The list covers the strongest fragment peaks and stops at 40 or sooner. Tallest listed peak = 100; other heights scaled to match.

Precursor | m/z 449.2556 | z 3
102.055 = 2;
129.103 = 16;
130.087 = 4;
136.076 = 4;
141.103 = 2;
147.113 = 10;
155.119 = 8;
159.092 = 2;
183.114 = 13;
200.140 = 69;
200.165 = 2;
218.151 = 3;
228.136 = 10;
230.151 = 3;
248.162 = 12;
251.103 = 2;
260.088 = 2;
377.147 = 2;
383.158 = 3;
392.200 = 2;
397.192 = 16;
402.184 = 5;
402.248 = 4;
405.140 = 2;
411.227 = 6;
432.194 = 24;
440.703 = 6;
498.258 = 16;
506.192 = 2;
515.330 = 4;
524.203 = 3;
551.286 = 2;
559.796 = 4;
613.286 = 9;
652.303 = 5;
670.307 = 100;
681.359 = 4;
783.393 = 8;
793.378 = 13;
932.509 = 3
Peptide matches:
- KVWGEETKLQK (confidence 90%)
Molecular formula: C61H100N16O18
Mass error: +3.6 ppm
Share of listed intensity explained: 11%
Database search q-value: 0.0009
Source protein: Adenylosuccinate lyase (purB, Q6LYM0)
Residues: 17-27
Precursor neutral mass: 1344.745 Da
Fragment assignments:
m/z 147.113: y1 +K
m/z 932.509: y8
m/z 559.796: y9++ +W
m/z 129.103: y1-H2O
m/z 130.087: y1-NH3
m/z 551.286: y9-NH3++
m/z 102.055: immonium E
m/z 159.092: immonium W
Probable second peptide in the scan: NLGDSYTK, charge 2, m/z 449.22; its peaks: b2 228.136, y2 248.162, y4 498.258, y5 613.286, y6 670.307, y7 783.393

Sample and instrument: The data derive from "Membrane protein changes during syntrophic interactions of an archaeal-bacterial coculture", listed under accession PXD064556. The study covers Nitratidesulfovibrio vulgaris str. Hildenborough and Methanococcus maripaludis S2. Recorded for this sample: material: whole cells; medium: CCMA medium, anaerobic, 37 °C; time: stationary phase. enzyme=trypsin. Acquisition details: instrument Orbitrap Exploris 480, fragmentation HCD.